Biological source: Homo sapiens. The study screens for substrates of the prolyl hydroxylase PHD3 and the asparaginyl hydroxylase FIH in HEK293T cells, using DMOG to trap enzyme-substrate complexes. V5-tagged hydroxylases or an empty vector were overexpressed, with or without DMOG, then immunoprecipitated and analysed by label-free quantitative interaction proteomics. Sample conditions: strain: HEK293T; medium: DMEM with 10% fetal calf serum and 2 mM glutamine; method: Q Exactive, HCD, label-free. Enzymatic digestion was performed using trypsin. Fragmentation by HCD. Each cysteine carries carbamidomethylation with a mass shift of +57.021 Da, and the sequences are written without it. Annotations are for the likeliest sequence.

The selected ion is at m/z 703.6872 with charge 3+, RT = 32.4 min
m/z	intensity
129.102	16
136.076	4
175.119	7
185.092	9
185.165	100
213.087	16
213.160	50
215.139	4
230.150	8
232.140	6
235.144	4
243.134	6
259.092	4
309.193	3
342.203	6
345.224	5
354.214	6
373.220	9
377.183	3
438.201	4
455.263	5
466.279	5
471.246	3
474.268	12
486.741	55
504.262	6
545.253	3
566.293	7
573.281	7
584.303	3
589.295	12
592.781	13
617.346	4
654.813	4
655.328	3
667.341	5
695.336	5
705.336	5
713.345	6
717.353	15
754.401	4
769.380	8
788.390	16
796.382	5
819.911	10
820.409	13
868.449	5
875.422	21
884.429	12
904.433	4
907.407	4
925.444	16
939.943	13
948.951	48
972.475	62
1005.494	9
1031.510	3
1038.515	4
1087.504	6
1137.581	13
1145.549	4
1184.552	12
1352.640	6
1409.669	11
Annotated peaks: 175.119 (y(1)+ +R), 232.140 (y(2)+ +G), 345.224 (y(3)+ +L), 474.268 (y(4)+ +E), 589.295 (y(5)+ +D), 717.353 (y(6)+ +Q), 788.390 (y(7)+ +A), 875.422 (y(8)+ +S), 972.475 (y(9)+ +P), 486.741 (y(9)++), 1087.504 (y(10)+ +D), 1184.552 (y(11)+ +P), 592.781 (y(11)++), 1352.640 (y(13)+ +PA), 1409.669 (y(14)+ +G), 705.336 (y(14)++), 769.380 (y(15)++ +K), 819.911 (y(16)++ +T), 884.429 (y(17)++ +E), 948.951 (y(18)++ +E), 1005.494 (y(19)++ +L), 213.160 (b(2)+ +VL), 342.203 (b(3)+ +E), 471.246 (b(4)+ +E), 1137.581 (b(11)+), 939.943 (y(18)-H2O++), 185.165 (a(2)+), 185.092 (int. PS), 213.087 (int. PD), 215.139 (int. LE-CO), 230.150 (int. TK), 243.134 (int. LE), 259.092 (int. EE), 354.214 (int. KGPA), 820.409 (y(16)++ M+1)
ID: VLEETKGPAPDPSAQDELGR, 99%
Modified residues: none | Precursor error: +0.6 ppm | Cleavages seen: 18 of 19